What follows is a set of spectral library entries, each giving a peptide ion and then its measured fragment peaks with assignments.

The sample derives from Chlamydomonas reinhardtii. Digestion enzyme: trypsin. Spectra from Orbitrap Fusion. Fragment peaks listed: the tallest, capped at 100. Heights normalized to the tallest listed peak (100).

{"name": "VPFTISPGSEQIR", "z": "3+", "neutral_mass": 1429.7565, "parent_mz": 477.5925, "msms": [[129.102, 27], [136.076, 35], [169.133, 29, "a2"], [173.485, 69], [175.119, 61, "y1"], [182.188, 19], [199.844, 19], [206.441, 19], [217.133, 23], [226.325, 19], [231.078, 18], [241.831, 19], [257.161, 24], [263.139, 36], [275.952, 19], [277.060, 24], [289.090, 19], [293.895, 22], [311.623, 18], [316.529, 18], [328.165, 45, "int PFT-H2O"], [346.176, 23, "int PFT"], [350.744, 20], [367.157, 31], [370.121, 25], [373.256, 35], [380.164, 19], [384.703, 63, "y7-H2O²⁺"], [389.169, 36], [393.709, 100, "y7²⁺"], [400.843, 19], [410.680, 21], [411.183, 56], [416.261, 66, "y3"], [418.543, 19], [424.660, 35], [435.284, 24], [446.673, 50], [447.175, 75], [455.211, 21], [456.211, 26], [462.215, 35], [470.885, 21], [471.590, 19, "prec-H2O³⁺"], [486.298, 19], [488.509, 19], [505.205, 21], [515.868, 19], [522.303, 26], [536.319, 46], [544.296, 22], [545.303, 23, "y4"], [553.655, 19], [563.817, 21], [585.753, 32], [594.823, 23], [627.350, 21, "b6-H2O"], [628.352, 22], [632.336, 47, "y5"], [635.387, 25], [641.268, 34], [655.019, 19], [685.631, 22], [689.357, 94, "y6"], [714.130, 20], [715.988, 24], [742.683, 23], [768.396, 25, "y7-H2O"], [786.410, 33, "y7"], [827.869, 20], [842.614, 21], [846.522, 21], [855.432, 24, "y8-H2O"], [858.696, 22], [874.033, 19], [910.582, 20], [926.319, 23], [956.371, 21], [977.343, 21], [989.722, 22], [1006.370, 19], [1009.293, 20], [1011.352, 19], [1023.367, 22], [1028.793, 21], [1080.929, 19], [1133.814, 27], [1139.953, 20], [1148.369, 22], [1170.336, 21], [1179.019, 20], [1200.517, 19], [1216.597, 18], [1247.191, 19], [1253.940, 21], [1259.922, 20], [1261.437, 22], [1300.484, 19], [1311.741, 19], [1371.166, 24]]}
Confidence: secure, 99%

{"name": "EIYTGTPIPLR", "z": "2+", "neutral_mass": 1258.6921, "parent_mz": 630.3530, "msms": [[136.076, 89, "immonium Y"], [175.118, 25, "y1"], [177.862, 12], [197.127, 12], [215.139, 74, "a2"], [243.133, 20, "b2"], [385.256, 26, "y3"], [487.298, 23], [595.391, 100, "y5"], [657.402, 22], [753.456, 58, "y7"], [785.456, 14], [854.507, 77, "y8"], [1017.564, 64, "y9"]]}
Confidence: secure, 99%

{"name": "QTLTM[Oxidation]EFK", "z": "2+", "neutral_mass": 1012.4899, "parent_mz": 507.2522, "msms": [[120.081, 21, "immonium F"], [129.102, 39, "y1-H2O"], [136.062, 24], [147.113, 20, "y1"], [152.057, 30], [159.633, 14], [173.486, 30], [184.108, 20], [188.948, 19], [205.984, 18], [212.041, 18], [213.086, 26, "b2-NH3"], [220.409, 18], [221.158, 17], [228.287, 18], [233.165, 20], [248.884, 19], [260.367, 19], [269.052, 17], [270.669, 16], [274.238, 18], [284.921, 16], [291.030, 18], [294.181, 46, "y2"], [319.985, 19], [327.205, 17], [344.443, 17], [389.185, 22], [413.681, 19], [418.619, 18], [426.268, 17], [441.450, 21], [450.387, 19], [466.247, 43], [466.407, 18], [489.013, 18], [489.240, 22], [489.732, 31], [498.247, 100, "prec-H2O²⁺"], [567.686, 20], [568.275, 18], [570.260, 28, "y4"], [607.308, 28, "y5-CH4SO"], [618.576, 20], [626.901, 17], [634.432, 18], [635.314, 18], [641.687, 17], [660.486, 18], [671.307, 72, "y5"], [681.319, 18], [702.312, 31, "b6-H2O"], [738.866, 19], [740.241, 20], [740.776, 20], [784.390, 22, "y6"], [791.814, 21], [795.969, 22], [806.053, 19], [857.314, 22], [857.368, 17], [972.705, 17], [991.964, 18], [1005.882, 21], [1009.996, 21]]}
Confidence: secure, 99%

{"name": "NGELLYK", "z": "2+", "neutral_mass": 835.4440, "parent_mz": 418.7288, "msms": [[120.081, 36], [129.102, 77, "y1-H2O"], [130.086, 22, "y1-NH3"], [136.076, 18, "immonium Y"], [147.113, 39, "y1"], [149.023, 100], [172.071, 9, "b2"], [172.871, 9], [175.119, 18], [199.281, 9], [204.059, 9], [205.576, 7], [217.822, 10], [218.463, 10], [221.776, 9], [226.405, 10], [242.792, 9], [244.726, 8], [248.689, 8], [249.159, 9], [250.947, 8], [253.239, 8], [258.624, 17], [260.377, 8], [263.312, 8], [264.231, 10], [266.717, 9], [267.061, 19], [269.088, 9], [271.721, 10], [281.403, 10], [282.924, 9], [298.820, 8], [308.072, 8], [309.748, 11], [310.139, 10], [310.176, 50, "y2"], [312.175, 12], [313.183, 9], [349.108, 9], [354.296, 9], [365.794, 9], [366.264, 10], [402.203, 11], [423.236, 12], [423.259, 14, "y3"], [444.306, 9], [446.778, 9], [511.256, 8], [516.242, 20], [532.272, 23], [536.344, 31, "y4"], [563.298, 12], [598.870, 9], [607.231, 10], [608.937, 10], [614.222, 11], [622.911, 9], [646.006, 10], [662.281, 9], [665.386, 15, "y5"], [678.435, 11], [679.340, 34], [679.532, 8], [680.225, 10], [722.406, 14, "y6"], [760.210, 9], [769.159, 10], [783.194, 9], [792.501, 12], [801.647, 9]]}
Confidence: secure, 99%